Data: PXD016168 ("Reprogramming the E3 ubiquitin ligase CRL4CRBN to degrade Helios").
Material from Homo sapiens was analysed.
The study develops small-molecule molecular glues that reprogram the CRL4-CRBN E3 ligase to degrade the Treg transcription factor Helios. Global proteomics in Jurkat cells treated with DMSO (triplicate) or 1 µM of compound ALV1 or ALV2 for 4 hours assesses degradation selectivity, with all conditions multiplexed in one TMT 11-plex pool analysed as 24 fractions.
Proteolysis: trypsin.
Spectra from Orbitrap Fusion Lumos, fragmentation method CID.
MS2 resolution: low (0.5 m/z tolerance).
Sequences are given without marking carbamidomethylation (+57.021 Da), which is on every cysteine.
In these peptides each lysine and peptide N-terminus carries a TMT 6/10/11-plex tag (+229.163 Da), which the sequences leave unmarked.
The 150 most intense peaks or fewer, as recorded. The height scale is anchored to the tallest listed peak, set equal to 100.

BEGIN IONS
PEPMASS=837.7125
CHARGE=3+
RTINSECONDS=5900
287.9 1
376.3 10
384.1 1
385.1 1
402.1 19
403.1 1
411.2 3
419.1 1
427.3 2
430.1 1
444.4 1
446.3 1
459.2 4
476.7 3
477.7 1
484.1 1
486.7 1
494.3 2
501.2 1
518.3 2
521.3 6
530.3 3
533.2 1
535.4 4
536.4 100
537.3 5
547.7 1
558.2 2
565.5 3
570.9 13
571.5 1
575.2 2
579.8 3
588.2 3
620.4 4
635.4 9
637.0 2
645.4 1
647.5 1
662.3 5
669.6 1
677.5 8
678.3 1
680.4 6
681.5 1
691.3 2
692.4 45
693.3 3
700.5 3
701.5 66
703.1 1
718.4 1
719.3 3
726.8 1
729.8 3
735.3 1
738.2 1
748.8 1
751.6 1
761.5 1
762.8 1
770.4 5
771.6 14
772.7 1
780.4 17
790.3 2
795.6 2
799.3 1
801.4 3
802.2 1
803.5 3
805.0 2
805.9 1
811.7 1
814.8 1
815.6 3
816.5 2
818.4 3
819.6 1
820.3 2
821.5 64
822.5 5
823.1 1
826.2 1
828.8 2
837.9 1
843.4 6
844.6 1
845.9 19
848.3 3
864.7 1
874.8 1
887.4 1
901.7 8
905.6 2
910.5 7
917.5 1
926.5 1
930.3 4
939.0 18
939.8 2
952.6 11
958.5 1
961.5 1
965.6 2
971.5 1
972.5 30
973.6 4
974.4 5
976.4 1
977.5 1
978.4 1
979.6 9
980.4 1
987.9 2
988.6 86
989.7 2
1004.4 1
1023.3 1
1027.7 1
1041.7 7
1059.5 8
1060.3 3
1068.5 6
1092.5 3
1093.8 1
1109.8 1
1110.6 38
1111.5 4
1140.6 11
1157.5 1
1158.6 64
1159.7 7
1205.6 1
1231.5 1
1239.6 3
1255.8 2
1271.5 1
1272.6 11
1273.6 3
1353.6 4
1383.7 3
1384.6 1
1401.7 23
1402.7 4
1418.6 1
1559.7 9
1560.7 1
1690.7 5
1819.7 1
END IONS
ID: TYADYESVNECM(+15.99)E(-18.01)GVCK
Confidence: weak
Next best: TYADYESVNE(-18.01)CM(+15.99)EGVCK (weak)
The peaks do not settle the modification site.
Source protein: Enhancer of rudimentary homolog (ERH, P84090); Location: 18-34; Species: Homo sapiens
Peak annotations (best match): y2 = 536.4; b15++ = 988.6; b10++ = 701.5; b8 = 1158.6; y4 = 692.4; y7 = 1110.6; b6 = 972.5; b10 = 1401.7; b12-H2O++ = 845.9; y5++ = 402.1; b14++ = 939.0; b8-H2O++ = 570.9; b9 = 1272.6; b8-H2O = 1140.6; y1 = 376.3; y3 = 635.4; b15-H2O++ = 979.6; b13-H2O++ = 901.7; y9++ = 677.5; b7 = 1059.5; b8 isotope = 1159.7; b13++ = 910.5; b16++ = 1068.5; b4 = 680.4; b5 = 843.4; y11++ = 770.4; b12-H2O = 1690.7; y2 isotope = 537.3; y8++ = 620.4; b6 isotope = 973.6; y9 = 1353.6; b10 isotope = 1402.7; y7 isotope = 1111.5; b3 = 565.5; b8++ = 579.8; y4 isotope = 693.3; y7-H2O = 1092.5; y5 = 803.5; b9 isotope = 1273.6; y8 = 1239.6; b10-H2O = 1383.7; b2 = 494.3; b4 isotope = 681.5; b10-H2O isotope = 1384.6